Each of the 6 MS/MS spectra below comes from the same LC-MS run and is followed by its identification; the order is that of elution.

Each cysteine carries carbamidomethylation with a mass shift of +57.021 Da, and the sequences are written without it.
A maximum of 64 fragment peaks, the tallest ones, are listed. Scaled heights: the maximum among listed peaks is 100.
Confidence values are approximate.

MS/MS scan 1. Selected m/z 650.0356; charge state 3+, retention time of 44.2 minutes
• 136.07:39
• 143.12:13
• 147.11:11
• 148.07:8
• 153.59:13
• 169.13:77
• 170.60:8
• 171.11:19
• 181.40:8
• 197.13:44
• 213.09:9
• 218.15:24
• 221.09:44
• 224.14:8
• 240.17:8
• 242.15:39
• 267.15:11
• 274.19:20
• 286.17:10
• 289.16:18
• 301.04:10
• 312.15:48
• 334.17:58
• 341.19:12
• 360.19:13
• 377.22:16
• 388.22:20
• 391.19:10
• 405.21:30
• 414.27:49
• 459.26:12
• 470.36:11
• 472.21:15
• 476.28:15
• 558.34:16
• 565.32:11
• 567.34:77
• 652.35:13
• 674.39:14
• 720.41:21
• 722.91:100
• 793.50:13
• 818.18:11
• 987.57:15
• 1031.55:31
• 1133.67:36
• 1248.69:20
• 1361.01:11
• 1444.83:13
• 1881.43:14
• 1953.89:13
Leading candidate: YGLAVPVDPSRPPGKPVAK
How sure: near certain
PTMs: none
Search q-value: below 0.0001
What each peak is:
136.07	immonium Y
143.12	int GL-CO
147.11	y1
169.13	int VP-CO
171.11	int GL
197.13	int VP
213.09	int DP
218.15	y2
221.09	b2
242.15	int GLA
312.15	int PVD
334.17	b3
341.19	int PSR
377.22	a4
405.21	b4
414.27	y4
558.34	y11-H2O^2
567.34	y11^2
674.39	y13^2
722.91	y14^2
793.50	y8
1133.67	y11
1248.69	y12
1444.83	y14

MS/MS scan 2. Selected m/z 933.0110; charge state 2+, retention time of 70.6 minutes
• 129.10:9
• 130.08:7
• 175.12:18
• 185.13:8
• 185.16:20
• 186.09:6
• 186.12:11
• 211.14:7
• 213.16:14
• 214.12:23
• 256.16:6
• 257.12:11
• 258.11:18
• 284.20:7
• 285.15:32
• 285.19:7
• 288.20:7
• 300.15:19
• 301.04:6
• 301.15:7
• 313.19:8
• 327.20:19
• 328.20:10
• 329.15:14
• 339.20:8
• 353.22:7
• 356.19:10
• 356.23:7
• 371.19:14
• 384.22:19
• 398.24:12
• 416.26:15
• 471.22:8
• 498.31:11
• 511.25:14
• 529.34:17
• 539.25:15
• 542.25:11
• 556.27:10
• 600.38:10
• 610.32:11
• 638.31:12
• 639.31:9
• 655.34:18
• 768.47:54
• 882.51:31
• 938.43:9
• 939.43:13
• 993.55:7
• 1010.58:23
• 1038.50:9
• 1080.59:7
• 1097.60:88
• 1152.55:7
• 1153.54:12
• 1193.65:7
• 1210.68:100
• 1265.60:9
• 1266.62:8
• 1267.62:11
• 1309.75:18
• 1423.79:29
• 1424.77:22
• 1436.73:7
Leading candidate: LADAANVISQNPAALQLR
How sure: near certain
PTMs: none
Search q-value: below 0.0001
What each peak is:
175.12	y1
185.13	b2
185.16	int VI-CO
186.09	int AN
186.12	int NV-CO
213.16	int VI
214.12	int NV
256.16	int AAL
257.12	int AAN
258.11	int ADA
285.15	int ANV
288.20	y2
300.15	b3
313.19	int ALQ
327.20	int NVI
329.15	int ADAA
353.22	int PAAL
356.19	int AANV
371.19	b4
384.22	int AALQ
398.24	int ANVI
416.26	y3
529.34	y4
539.25	b6-NH3
556.27	b6
600.38	y5
638.31	b7-NH3
655.34	b7
768.47	y7
882.51	y8
993.55	y9-NH3
1010.58	y9
1097.60	y10
1193.65	y11-NH3
1210.68	y11
1309.75	y12
1423.79	y13

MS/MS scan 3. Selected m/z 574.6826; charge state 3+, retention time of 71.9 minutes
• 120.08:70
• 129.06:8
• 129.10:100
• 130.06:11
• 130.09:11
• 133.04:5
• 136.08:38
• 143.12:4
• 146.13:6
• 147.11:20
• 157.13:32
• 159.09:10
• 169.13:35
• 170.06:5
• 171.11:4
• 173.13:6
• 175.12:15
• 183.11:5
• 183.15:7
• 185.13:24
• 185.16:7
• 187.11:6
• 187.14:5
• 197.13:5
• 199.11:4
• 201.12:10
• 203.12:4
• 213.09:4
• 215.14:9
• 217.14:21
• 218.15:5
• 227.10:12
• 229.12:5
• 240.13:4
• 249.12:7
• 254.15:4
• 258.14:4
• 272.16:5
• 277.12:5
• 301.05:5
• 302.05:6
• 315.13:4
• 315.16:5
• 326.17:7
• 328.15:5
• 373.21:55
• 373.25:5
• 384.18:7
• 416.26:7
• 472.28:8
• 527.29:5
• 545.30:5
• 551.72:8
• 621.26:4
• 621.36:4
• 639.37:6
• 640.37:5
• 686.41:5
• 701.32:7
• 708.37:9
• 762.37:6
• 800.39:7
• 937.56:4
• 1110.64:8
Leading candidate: LALSVKPDLVTLVPEK
How sure: very likely
PTMs: none
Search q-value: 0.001
What each peak is:
129.10	y1-H2O
130.09	y1-NH3
147.11	y1
157.13	a2
185.13	b2
187.11	y3^2
254.15	int ALS-H2O
258.14	y2-H2O
272.16	int ALS
326.17	int PDL
373.21	y3
472.28	y4
686.41	y6
937.56	b9
1110.64	y10

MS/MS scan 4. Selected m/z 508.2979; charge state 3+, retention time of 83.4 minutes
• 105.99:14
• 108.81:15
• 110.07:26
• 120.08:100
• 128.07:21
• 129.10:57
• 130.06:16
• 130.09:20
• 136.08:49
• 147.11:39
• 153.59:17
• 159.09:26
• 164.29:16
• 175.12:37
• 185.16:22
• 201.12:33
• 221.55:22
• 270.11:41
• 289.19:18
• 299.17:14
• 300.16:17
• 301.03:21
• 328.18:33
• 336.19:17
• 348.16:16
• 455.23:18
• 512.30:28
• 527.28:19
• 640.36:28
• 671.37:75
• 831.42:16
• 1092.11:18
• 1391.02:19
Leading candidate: IVDLAQVLPGDLAAK
How sure: very likely
PTMs: none
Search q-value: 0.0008
What each peak is:
129.10	y1-H2O
130.09	y1-NH3
147.11	y1
185.16	a2
201.12	y2-NH3
270.11	int PGD
289.19	y3
300.16	int DLA
328.18	b3
336.19	y7^2
512.30	b5
640.36	b6
671.37	y7

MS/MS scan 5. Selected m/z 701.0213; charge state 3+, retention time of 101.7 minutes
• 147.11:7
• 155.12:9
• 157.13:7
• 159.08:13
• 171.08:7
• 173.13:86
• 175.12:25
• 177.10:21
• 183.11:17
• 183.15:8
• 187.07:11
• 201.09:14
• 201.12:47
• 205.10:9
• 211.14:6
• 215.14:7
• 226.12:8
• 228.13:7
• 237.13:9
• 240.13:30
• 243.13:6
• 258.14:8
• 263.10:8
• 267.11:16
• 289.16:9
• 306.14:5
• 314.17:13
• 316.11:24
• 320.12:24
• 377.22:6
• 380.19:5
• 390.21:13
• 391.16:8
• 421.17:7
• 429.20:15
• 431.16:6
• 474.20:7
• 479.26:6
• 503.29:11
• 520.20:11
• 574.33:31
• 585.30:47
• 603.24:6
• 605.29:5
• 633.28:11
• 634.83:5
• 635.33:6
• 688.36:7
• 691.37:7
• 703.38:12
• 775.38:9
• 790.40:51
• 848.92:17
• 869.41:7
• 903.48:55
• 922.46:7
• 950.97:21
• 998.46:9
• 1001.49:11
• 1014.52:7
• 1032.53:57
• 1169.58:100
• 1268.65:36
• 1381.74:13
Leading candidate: VTGFDAELVHEISEALTNR
How sure: near certain
PTMs: none
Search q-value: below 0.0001
What each peak is:
159.08	int TG
173.13	a2
175.12	y1
177.10	int GF-CO
183.11	b2-H2O
187.07	int DA
201.09	int AE
201.12	b2
205.10	int GF
215.14	int LT
237.13	int VH
240.13	b3-H2O
243.13	int EL
258.14	b3
263.10	int FD
267.11	int HE
289.16	y2
306.14	int TGF
314.17	int AEL
316.11	int DAE
320.12	int GFD
380.19	int HEI
390.21	y3
391.16	int GFDA
421.17	int TGFD
429.20	int DAEL
479.26	int ELVH
503.29	y4
574.33	y5
585.30	y10^2
634.83	y11^2
635.33	y11^2 iso1
691.37	y12^2
703.38	y6
790.40	y7
848.92	y15^2
903.48	y8
922.46	y16^2
950.97	y17^2
1001.49	y18^2
1014.52	y9-H2O
1032.53	y9
1169.58	y10
1268.65	y11
1381.74	y12

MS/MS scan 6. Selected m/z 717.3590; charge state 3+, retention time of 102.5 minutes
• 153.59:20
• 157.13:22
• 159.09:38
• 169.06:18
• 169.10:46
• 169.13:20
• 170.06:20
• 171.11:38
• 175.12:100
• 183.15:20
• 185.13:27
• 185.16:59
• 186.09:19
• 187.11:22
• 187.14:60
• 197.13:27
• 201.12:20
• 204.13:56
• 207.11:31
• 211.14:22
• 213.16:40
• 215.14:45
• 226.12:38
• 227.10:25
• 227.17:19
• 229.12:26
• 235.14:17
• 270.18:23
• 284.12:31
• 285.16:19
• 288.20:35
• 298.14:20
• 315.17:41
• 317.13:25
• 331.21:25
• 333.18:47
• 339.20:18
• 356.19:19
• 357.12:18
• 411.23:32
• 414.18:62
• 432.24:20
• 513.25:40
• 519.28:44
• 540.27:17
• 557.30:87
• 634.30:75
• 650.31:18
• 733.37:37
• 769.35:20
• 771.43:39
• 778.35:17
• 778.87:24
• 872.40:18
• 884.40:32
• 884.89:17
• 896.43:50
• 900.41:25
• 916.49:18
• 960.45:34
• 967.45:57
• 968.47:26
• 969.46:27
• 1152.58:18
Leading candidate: GIQGMPAMNVALAYVDSVEGK
How sure: near certain
PTMs: none
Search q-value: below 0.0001
What each peak is:
171.11	b2
187.11	y2-NH3
204.13	y2
285.16	int NVA
315.17	y3-H2O
317.13	int QGM
333.18	y3
356.19	b4
414.18	int QGMP
432.24	y4
513.25	int PAMNV
519.28	y5
634.30	y6
733.37	y7
896.43	y8
900.41	b9
967.45	y9

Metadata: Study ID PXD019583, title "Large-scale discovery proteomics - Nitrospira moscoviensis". Organism(s): Nitrospira moscoviensis. Experimental condition: run type: fraction series; strain: M-1; genome: NZ_CP011801.1; material: cells; medium: NOB mineral salts medium with nitrite; setting: membrane bioreactor, steady state; extract: soluble protein fraction, high pH reversed-phase fractionated; fraction: high pH fraction 6. Proteolysis was carried out with trypsin. What were the spectra measured on? Q Exactive.